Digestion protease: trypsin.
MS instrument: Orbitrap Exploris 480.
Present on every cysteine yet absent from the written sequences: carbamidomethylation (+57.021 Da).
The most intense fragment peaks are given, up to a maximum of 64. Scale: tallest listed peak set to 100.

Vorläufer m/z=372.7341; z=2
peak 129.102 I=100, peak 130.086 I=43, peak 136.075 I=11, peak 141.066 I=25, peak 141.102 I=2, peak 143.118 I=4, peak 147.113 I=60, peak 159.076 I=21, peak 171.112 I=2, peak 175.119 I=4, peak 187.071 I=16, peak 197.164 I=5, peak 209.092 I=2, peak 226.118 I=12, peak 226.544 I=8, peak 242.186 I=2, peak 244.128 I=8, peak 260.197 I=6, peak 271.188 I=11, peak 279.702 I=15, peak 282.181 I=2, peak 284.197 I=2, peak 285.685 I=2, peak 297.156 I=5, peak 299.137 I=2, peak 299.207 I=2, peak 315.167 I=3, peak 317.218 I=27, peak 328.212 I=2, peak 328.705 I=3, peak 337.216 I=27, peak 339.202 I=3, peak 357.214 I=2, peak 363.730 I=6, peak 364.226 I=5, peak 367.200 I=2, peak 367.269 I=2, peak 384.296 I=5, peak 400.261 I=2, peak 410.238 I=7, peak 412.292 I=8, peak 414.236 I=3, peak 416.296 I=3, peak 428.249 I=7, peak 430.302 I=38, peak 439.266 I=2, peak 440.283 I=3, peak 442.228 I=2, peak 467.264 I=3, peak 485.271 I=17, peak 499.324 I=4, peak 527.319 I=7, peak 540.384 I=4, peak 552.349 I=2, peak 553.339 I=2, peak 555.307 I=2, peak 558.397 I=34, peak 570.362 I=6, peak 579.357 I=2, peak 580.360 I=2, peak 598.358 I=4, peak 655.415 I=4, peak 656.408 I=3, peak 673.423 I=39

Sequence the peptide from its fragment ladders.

The neutral mass calculated from the precursor m/z 372.7341 and charge 2+ is 743.454 Da.

y series, reading in from the C-terminus, initial value water plus a proton (19.018):
y1 147.113: +128.095 = K
y2 260.197: +113.084 = L/I
y3 317.218: +57.021 = G
y4 430.302: +113.084 = L/I
y5 558.397: +128.095 = K
y6 673.423: +115.026 = D
Remainder from the last y ion to MH+: 71.04 = A

b fragments, read from the N-terminus, starting with one proton (1.007):
b? 187.071: +186.064 = a gap that fits W, or A + D, or E + G (order open)
b? 315.167: +128.096 = K
b? 428.249: +113.082 = L/I
b? 485.271: +57.022 = G
b? 598.358: +113.087 = L/I
What remains between the final b ion and the whole peptide (MH+, less water)? 128.09 = K

With a calculated mass of 743.454 Da, ADKLGIK is the matched peptide. The ladders do not distinguish L from I.

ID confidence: 0.99
Ions assigned:
  147.113 y1 +K
  260.197 y2 +I
  317.218 y3 +G
  430.302 y4 +L
  558.397 y5 +K
  279.702 y5(2+)
  673.423 y6 +D
  337.216 y6(2+)
  187.071 b2 +AD
  315.167 b3 +K
  428.249 b4 +L
  485.271 b5 +G
  598.358 b6 +I
  129.102 y1-18
  130.086 y1-17
  242.186 y2-18
  299.207 y3-18
  412.292 y4-18
  271.188 y5-17(2+)
  655.415 y6-18
  328.212 y6-18(2+)
  328.705 y6-17(2+)
  297.156 b3-18
  410.238 b4-18
  467.264 b5-18
  159.076 a2
  570.362 a6
  363.730 precursor-18(2+)
  143.118 int LG-28
  171.112 int LG
  244.128 int DK
  284.197 int LGI
  357.214 int DKL
  414.236 int DKLG